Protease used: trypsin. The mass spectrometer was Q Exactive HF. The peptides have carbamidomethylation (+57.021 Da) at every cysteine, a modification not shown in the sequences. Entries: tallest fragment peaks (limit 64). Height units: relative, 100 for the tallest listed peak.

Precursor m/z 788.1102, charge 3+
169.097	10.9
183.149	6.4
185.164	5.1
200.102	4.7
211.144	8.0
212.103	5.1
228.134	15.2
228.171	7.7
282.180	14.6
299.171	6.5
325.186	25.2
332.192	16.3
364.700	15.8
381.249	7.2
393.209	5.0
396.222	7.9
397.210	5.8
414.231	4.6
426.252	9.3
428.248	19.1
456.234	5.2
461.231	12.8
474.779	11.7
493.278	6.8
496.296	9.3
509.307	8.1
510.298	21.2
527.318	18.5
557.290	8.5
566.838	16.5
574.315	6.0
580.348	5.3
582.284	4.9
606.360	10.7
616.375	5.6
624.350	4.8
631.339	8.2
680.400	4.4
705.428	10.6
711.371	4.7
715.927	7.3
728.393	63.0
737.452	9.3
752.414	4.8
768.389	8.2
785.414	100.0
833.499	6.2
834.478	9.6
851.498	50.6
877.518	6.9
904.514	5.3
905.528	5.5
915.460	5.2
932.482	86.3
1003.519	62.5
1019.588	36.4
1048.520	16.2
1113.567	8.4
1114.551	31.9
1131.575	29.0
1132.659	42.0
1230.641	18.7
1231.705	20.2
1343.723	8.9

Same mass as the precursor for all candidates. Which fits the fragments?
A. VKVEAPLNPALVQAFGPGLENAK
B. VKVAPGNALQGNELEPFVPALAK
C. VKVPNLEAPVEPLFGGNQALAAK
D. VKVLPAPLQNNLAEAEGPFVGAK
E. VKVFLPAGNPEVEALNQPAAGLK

Choice A (VKVEAPLNPALVQAFGPGLENAK). For the b and y ions, the match counts are 26 for A, 1 for B, 4 for C, 1 for D and 1 for E.

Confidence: very strong
Peak labels: internal AP = 169.10, internal QA = 200.10, b2-NH3 = 211.14, internal NP = 212.10, internal LN = 228.13, b2 = 228.17, internal APL = 282.18, internal VQA = 299.17, internal PLN = 325.19, y3 = 332.19, y7^2 = 364.70, internal PALV = 381.25, y8^2 = 393.21, internal APLN = 396.22, internal VEAP = 397.21, b8^2 = 426.25, internal KVEA = 428.25, y4 = 461.23, b9^2 = 474.78, internal PLNPA = 493.28, b5-H2O = 509.31, b10^2 = 510.30, b5 = 527.32, y5-NH3 = 557.29, b11^2 = 566.84, y5 = 574.32, internal PALVQA = 580.35, internal PGLENA = 582.28, b6-H2O = 606.36, b12^2 = 616.38, y6 = 631.34, b13^2 = 680.40, y7-NH3 = 711.37, b14^2 = 715.93, y7 = 728.39, b7 = 737.45, y8-NH3 = 768.39, y8 = 785.41, b8-NH3 = 834.48, b8 = 851.50, y9-NH3 = 915.46, y9 = 932.48, y10 = 1003.52, b10 = 1019.59, y11-H2O = 1113.57, y11-NH3 = 1114.55, y11 = 1131.58, b11 = 1132.66, y12 = 1230.64, y13 = 1343.72